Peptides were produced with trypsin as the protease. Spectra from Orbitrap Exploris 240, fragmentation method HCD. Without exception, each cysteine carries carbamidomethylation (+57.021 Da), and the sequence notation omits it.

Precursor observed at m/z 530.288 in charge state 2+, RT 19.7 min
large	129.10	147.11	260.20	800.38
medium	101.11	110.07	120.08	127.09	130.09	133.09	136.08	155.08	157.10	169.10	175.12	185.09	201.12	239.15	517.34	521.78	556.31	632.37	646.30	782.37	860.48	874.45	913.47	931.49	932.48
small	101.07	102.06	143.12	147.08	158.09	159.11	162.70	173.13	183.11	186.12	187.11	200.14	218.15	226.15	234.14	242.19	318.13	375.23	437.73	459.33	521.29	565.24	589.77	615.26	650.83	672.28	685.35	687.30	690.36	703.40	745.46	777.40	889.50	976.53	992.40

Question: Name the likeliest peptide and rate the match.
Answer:
1) KGPSSVEDIK (0.99)

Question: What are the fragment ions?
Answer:
  147.11 y1
  260.20 y2
  375.23 y3
  690.36 y6
  777.40 y7
  874.45 y8
  437.73 y8(2+)
  186.12 b2
  556.31 b6
  685.35 b7
  800.38 b8
  913.47 b9
  129.10 y1-18
  130.09 y1-17
  242.19 y2-18
  169.10 b2-17
  782.37 b8-18
  101.11 a1
  521.29 prec-18(2+)
  521.78 prec-17(2+)
  127.09 int GP-28
  155.08 int GP
  157.10 int PS-28
  159.11 int SV-28
  185.09 int PS
  187.11 int SV
  615.26 int PSSVED
  102.06 imm(E)

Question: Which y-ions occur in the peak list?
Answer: y1, y2, y3, y6, y7 and y8.

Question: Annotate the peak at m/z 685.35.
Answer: m/z 685.35 corresponds to b7, i.e. the first 7 residues (KGPSSVE), charge 1+.